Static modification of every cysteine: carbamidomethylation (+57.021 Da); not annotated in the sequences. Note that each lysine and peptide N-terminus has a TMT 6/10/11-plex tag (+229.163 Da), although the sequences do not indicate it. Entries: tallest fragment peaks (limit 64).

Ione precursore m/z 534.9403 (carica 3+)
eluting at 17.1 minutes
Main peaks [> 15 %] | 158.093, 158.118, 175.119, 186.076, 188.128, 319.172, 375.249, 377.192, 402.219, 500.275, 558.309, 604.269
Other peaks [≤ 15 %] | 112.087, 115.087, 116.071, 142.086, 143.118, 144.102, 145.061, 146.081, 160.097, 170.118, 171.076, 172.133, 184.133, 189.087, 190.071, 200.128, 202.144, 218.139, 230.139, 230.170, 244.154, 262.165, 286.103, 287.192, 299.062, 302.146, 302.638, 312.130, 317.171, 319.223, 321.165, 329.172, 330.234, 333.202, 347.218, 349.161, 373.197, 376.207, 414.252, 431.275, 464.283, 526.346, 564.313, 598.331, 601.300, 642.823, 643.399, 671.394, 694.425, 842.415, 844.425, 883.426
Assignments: immonium R-NH3 at 112.087, y1-NH3 at 158.093, y1 at 175.119, cleaved tag at 230.170, internal-GDP(+15.99) at 286.103, b1 at 287.192, y3-NH3 at 302.146, y6^2+ at 302.638, y3 at 319.172, b2 at 402.219, b6^2+ at 414.252, b8^2+ at 500.275, b4 at 558.309, y12^2+ at 601.300, y6 at 604.269, b11^2+ at 642.823, a5 at 643.399, b5 at 671.394
Top hit: GDVGIRGDP(+15.99)GDSGR
ID confidence: moderate
Measured neutral mass: 1601.799 Da

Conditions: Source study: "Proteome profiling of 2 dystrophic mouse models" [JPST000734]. Sample origin: Mus musculus. Sample details: strain: C57BL/6 background; material: tibialis anterior muscle; health: mixed: healthy and Duchenne muscular dystrophy models; multiplexed genotypes: wild type, mdx, mdx52 (3 mice each); fraction: IEF fraction 29. The peptides come from proteins digested with trypsin. The peptide ions were fragmented by HCD; the mass spectrometer was Q Exactive.